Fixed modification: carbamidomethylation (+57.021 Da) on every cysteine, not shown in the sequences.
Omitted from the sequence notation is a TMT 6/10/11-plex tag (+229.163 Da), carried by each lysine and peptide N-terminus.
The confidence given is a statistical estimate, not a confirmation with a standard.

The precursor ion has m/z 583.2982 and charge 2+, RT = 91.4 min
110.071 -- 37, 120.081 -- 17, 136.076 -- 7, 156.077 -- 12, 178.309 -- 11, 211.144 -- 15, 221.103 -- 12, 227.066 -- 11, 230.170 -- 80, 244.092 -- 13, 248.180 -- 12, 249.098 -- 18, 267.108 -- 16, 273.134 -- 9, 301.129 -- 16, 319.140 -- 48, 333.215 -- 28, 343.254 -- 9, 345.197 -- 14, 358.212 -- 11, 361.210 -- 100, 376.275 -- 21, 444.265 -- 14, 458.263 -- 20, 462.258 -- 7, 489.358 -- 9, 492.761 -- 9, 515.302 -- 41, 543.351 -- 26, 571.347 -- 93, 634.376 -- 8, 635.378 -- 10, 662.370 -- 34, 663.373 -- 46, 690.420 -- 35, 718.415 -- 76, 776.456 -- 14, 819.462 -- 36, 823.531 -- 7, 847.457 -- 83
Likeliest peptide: MPLFEHY
ID confidence: 98%
Also possible: none
Modifications: only the fixed ones
Monoisotopic mass: 1164.5841 Da
Bonds covered: 6 of 6
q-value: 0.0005
Protein match: Cytosol aminopeptidase (Lap3, Q9CPY7)
Position in protein: 432-438
Organism: Mus musculus
Measured neutral mass: 1164.582 Da
Specificity: one end was not made by the enzyme
Order taken from the database: none
Marked peaks:
ion	m/z
y(2) +HY	319.140
b(1) +M	361.210
b(2) +P	458.263
b(3) +L	571.347
b(4) +F	718.415
b(5) +E	847.457
b(6)^2 +H	492.761
y(2)-H2O	301.129
a(1)	333.215
a(3)	543.351
a(4)	690.420
a(5)	819.462
PL internal	211.144
EH-H2O internal	249.098
EH internal	267.108
PLF internal	358.212
immonium H	110.071
immonium F	120.081
immonium Y	136.076
cleaved tag	230.170

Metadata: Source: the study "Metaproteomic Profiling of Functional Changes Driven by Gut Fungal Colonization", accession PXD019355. The sample originates from Mus musculus. Sample conditions: material: jejunal tissue. Peptides were produced with trypsin as the protease. The measurements used Orbitrap Fusion Lumos as the mass spectrometer and HCD for fragmentation.